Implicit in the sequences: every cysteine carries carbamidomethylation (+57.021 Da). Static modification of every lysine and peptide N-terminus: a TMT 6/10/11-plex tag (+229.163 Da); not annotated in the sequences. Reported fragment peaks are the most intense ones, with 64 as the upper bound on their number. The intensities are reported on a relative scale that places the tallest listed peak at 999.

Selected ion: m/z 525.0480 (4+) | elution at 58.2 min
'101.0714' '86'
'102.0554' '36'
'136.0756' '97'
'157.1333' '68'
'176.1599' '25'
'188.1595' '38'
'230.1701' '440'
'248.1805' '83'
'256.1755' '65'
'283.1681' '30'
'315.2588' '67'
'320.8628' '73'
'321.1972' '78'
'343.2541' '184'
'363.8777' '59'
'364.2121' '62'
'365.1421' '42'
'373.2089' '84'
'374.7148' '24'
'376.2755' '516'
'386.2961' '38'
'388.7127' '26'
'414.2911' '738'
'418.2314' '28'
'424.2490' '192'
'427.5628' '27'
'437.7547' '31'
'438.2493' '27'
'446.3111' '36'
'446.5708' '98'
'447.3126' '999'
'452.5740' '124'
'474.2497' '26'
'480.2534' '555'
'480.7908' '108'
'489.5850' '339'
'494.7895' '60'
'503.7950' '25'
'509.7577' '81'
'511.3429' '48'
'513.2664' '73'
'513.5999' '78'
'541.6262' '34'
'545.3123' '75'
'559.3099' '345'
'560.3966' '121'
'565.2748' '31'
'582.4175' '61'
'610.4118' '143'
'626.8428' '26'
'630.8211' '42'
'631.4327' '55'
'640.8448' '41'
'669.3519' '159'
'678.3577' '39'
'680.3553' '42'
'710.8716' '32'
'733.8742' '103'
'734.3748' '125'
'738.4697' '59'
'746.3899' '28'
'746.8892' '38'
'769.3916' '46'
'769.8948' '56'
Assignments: 376.2755 -> y1, 447.3126 -> y2, 560.3966 -> y3, 631.4327 -> y4, 630.8211 -> y9++, 680.3553 -> y10++, 343.2541 -> b1, 414.2911 -> b2, 511.3429 -> b3, 610.4118 -> b4, 738.4697 -> b5, 565.2748 -> y8-H2O++, 315.2588 -> a1, 386.2961 -> a2, 582.4175 -> a4, 101.0714 -> imm(Q), 102.0554 -> imm(E), 136.0756 -> imm(Y), 230.1701 -> intact tag
Candidate sequences: {"LAPVQVLEYGEAIAK plus a calcium ion in place of two protons (+37.947 Da), site not determined": "probable"}
Source protein: Sorbin and SH3 domain-containing protein 1 (Sorbs1, Q62417) | Residues: 1117-1131 | Measured neutral mass: 2096.163 Da

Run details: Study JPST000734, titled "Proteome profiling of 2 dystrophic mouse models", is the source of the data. Sample: Mus musculus. Recorded for this sample: strain: C57BL/6 background; material: tibialis anterior muscle; health: mixed: healthy and Duchenne muscular dystrophy models; multiplexed genotypes: wild type, mdx, mdx52 (3 mice each); fraction: IEF fraction 59. enzyme=trypsin. The peptide ions were fragmented by HCD; the mass spectrometer was Q Exactive.